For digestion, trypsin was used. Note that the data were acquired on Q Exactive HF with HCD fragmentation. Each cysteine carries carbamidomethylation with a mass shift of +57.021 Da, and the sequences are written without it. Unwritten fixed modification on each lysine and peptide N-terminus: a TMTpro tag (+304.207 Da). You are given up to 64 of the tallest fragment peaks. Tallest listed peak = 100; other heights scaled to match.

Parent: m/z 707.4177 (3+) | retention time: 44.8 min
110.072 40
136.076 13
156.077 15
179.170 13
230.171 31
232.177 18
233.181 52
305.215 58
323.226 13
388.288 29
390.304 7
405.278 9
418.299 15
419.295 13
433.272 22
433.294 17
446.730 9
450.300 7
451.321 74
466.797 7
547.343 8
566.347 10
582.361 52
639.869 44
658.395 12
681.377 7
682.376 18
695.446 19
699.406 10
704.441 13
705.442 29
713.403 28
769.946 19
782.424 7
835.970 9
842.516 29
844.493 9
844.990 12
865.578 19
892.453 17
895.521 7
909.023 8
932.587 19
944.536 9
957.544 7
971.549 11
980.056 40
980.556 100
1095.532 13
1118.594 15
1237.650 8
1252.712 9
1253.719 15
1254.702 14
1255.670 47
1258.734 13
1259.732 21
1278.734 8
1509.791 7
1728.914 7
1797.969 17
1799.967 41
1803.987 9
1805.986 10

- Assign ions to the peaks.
  y1	451.321
y2	582.361
y3	695.446
y4	842.516
y5	957.544
y9	1255.670
y10++	844.493
b1	433.272
b2	865.578
b2++	433.294
b7	1278.734
b7++	639.869
b8++	713.403
b9++	769.946
y9-H2O	1237.650
y10-NH3++	835.970
a1	405.278
cleaved tag	305.215
y10++ M+1	844.990

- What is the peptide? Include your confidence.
  #1 QKPGGSDFLMK: confident, 99%

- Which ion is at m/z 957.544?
  m/z 957.544 is assigned as y5, that is, the last 5 residues (DFLMK), charge 1+.

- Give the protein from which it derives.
  Alpha-endosulfine (ENSA, O43768), residues 46 to 56.

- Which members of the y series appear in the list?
  y1, y2, y3, y4, y5, y9 and y10.

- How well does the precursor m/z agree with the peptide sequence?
  We calculate m/z 707.4167, so the error is +1.5 ppm.